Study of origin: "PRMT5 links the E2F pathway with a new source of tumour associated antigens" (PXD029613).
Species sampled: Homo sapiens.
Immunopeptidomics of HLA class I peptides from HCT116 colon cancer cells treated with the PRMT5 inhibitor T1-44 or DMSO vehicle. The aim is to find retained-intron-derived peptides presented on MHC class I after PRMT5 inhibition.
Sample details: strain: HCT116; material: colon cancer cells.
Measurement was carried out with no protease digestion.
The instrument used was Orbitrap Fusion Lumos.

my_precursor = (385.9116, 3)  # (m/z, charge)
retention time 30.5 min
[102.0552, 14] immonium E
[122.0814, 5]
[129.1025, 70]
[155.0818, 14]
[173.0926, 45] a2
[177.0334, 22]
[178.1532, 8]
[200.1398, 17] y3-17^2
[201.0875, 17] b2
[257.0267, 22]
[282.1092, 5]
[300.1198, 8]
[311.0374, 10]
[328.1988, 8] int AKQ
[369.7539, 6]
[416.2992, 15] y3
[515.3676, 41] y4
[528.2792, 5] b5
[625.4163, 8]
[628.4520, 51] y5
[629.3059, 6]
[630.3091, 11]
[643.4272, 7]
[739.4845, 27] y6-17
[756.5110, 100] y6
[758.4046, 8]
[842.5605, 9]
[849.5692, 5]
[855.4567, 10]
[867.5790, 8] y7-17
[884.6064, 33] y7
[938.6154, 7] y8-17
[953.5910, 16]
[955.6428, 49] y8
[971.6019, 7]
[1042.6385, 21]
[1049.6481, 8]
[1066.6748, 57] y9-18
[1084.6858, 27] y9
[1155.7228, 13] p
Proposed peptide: AEAKQIVRKL
Posterior probability: 99%
Mods: none
Elemental formula: C51H94N16O14
Precursor mass error: -0.5 ppm
Matched intensity: 65%
Backbone bonds with an ion: 7 of 9
Organism: Homo sapiens
Order taken from the database: R8-L10